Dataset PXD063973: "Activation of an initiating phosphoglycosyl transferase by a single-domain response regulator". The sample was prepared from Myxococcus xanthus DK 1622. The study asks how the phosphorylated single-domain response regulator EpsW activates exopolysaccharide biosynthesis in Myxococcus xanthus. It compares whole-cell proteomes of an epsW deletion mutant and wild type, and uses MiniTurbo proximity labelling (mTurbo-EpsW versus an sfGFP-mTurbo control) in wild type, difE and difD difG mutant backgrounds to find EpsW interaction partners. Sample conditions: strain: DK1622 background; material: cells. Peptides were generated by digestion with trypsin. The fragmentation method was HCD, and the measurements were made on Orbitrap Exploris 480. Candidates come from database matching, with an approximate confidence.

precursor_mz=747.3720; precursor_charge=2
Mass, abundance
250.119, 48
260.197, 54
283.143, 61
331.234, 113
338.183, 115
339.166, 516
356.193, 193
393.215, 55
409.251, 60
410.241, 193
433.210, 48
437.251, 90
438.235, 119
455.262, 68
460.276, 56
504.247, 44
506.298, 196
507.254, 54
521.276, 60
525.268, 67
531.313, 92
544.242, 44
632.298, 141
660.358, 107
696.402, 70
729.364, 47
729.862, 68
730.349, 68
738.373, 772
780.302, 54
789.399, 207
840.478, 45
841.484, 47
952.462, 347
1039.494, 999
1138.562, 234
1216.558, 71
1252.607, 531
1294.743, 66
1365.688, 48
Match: QLNVSYEEAEALK - 90%
Monoisotopic mass: 1492.7409 Da; Intensity explained: 77%; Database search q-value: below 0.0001; Protein: Type IV pilus biogenesis protein PilM (pilM, Q1D0B0); Taxon: Myxococcus xanthus; Observed mass: 1492.729 Da; Order taken from the database: L12-K13
Ion assignments: 260.197: y2+ | 331.234: y3+ | 338.183: b3-H2O+ | 339.166: b3-NH3+ | 356.193: b3+ | 437.251: b4-H2O+ | 438.235: b4-NH3+ | 455.262: b4+ | 460.276: y4+ | 525.268: b5-NH3+ | 531.313: y5+ | 660.358: y6+ | 738.373: precursor-H2O++ | 789.399: y7+ | 952.462: y8+ | 1039.494: y9+ | 1138.562: y10+ | 1216.558: b11-H2O+ | 1252.607: y11+ | 1365.688: y12+